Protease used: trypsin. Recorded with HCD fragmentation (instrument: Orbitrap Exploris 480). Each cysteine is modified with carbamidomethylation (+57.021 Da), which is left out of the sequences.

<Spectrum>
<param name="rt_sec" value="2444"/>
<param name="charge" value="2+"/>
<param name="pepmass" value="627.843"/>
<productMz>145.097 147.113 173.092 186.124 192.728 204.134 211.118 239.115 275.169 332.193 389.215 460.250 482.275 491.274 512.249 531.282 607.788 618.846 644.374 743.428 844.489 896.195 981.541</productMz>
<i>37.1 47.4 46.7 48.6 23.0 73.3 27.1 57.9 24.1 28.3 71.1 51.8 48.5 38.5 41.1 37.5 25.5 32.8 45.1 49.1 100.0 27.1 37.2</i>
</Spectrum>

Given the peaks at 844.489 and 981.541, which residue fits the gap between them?
Delta = 137.052; match: histidine (H) (residue mass 137.059).

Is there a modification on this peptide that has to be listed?
None.

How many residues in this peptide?
Its length is 14 residues.

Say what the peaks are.
* 147.113 = y1 +K
* 204.134 = y2 +G
* 275.169 = y3 +A
* 332.193 = y4 +G
* 389.215 = y5 +G
* 460.250 = y6 +A
* 531.282 = y7 +A
* 644.374 = y8 +L
* 743.428 = y9 +V
* 844.489 = y10 +T
* 981.541 = y11 +H
* 491.274 = y11^2
* 173.092 = b2 +TA
* 512.249 = b5 +THT
* 186.124 = y2-18
* 482.275 = y11-18^2
* 145.097 = a2
* 618.846 = prec-18^2
* 211.118 = internal-TH-28
* 239.115 = internal-TH

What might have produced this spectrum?
TATHTVLAAGGAGK
Estimated confidence: firm

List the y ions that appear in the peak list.
y1, y2, y3, y4, y5, y6, y7, y8, y9, y10 and y11.

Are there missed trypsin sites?
It has none.

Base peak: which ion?
m/z 844.489, ion y10, the last 10 residues (TVLAAGGAGK), charge 1+.